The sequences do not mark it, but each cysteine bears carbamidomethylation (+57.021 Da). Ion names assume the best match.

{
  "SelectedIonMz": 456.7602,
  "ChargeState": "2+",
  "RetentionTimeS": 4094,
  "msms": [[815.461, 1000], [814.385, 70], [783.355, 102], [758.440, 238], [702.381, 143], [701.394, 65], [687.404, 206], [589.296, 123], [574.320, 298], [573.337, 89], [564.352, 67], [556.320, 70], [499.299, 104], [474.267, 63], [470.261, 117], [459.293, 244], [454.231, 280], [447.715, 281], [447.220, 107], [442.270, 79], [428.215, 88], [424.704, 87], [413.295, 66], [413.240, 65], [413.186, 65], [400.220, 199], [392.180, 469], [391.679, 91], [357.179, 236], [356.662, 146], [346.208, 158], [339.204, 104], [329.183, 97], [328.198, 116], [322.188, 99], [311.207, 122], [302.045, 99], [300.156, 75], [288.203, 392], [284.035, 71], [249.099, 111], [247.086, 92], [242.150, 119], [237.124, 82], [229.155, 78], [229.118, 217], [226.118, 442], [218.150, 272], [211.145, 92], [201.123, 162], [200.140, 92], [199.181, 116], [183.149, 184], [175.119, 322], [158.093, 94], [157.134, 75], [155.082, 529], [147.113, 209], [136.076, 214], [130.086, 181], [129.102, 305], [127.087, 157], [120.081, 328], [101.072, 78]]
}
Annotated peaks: 147.113 y1; 218.150 y2; 346.208 y3; 459.293 y4; 574.320 y5; 687.404 y6; 758.440 y7; 815.461 y8; 155.082 b2; 226.118 b3; 339.204 b4; 454.231 b5; 129.102 y1-H2O; 130.086 y1-NH3; 200.140 y2-H2O; 201.123 y2-NH3; 328.198 y3-H2O; 329.183 y3-NH3; 442.270 y4-NH3; 127.087 a2; 311.207 a4; 229.118 internal-ID; 242.150 internal-LQ; 300.156 internal-AID; 357.179 internal-DLQ; 413.240 internal-AIDL; 428.215 internal-DLQA; 470.261 internal-IDLQ; 101.072 immonium Q
Suggested sequence: PGAIDLQAK (confident, 99%)
Formula: C40H69N11O13
Precursor error: -2.0 ppm
Backbone bonds with an ion: 8 of 8
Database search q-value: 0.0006
Protein: Hemicentin-1 (HMCN1, A0A2B4SKM3)
Cleavage: one end was not made by the enzyme
Stretches of unproven order: none

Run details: Protease used: trypsin. These spectra were measured on Q Exactive HF.